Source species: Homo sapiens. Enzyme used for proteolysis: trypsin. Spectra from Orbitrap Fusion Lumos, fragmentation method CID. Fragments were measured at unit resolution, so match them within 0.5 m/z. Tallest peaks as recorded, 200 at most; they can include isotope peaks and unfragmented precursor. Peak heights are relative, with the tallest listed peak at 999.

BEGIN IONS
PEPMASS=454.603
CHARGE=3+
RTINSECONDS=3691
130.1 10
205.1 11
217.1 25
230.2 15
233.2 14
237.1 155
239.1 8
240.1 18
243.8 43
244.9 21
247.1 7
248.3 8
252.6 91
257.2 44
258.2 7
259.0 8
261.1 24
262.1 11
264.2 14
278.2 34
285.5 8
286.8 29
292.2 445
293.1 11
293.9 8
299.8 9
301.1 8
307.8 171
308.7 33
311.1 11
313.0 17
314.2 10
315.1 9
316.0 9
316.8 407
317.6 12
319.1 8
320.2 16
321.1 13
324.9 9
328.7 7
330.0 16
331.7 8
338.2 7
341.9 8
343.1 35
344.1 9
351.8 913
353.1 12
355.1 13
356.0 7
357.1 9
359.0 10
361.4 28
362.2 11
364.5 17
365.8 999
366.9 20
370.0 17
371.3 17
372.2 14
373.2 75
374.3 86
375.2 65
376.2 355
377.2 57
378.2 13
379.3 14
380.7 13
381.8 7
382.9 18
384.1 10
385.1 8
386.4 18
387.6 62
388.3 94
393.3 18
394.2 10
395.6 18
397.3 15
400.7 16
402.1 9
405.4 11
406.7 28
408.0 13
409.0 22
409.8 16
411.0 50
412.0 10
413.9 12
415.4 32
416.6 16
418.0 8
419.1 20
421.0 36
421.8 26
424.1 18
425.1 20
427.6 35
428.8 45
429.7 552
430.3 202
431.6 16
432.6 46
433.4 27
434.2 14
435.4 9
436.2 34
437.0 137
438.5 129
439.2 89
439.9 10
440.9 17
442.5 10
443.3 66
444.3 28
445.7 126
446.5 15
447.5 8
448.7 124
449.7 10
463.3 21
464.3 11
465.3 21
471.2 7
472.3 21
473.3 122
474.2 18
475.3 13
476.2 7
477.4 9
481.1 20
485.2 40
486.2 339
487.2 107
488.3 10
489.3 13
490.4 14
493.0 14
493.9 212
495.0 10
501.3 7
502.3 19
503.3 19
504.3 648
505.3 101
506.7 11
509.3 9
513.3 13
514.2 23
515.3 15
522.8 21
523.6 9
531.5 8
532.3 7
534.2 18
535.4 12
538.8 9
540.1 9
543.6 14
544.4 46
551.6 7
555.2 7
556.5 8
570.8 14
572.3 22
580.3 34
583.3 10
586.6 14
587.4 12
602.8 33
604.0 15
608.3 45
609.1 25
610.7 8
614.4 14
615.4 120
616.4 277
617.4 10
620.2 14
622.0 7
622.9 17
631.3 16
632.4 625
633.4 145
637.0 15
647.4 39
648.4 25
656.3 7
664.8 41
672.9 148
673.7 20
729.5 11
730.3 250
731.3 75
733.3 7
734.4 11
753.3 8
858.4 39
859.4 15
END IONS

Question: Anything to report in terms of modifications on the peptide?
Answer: Yes. On the peptide: a TMT 6/10/11-plex tag on the N-terminus and a TMT 6/10/11-plex tag on K8.

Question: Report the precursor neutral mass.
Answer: It is 1360.787 Da, since (m/z − 1.00728) × 3 gives that value.

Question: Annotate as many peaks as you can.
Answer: y(2)++ = 252.6 | b(4)++ = 292.2 | y(3)++ = 316.8 | b(5)++ = 365.8 | y(1) = 376.2 | y(1) iso1 = 377.2 | b(6)++ = 429.7 | y(5)++ = 439.2 | precursor-H2O+++ = 448.7 | b(3) = 486.2 | b(3) iso1 = 487.2 | b(7)++ = 493.9 | y(2) = 504.3 | y(2) iso1 = 505.3 | y(3) = 632.4 | y(3) iso1 = 633.4 | b(5) = 730.3 | b(5) iso1 = 731.3 | b(6) = 858.4 | b(6) iso1 = 859.4

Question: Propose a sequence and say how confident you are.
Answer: [TMT6plex]-AANPFQQK[TMT6plex]
Assignment confidence: probable, 90%

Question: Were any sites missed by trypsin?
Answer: No, none.

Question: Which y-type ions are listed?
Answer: y1, y2, y3 and y5.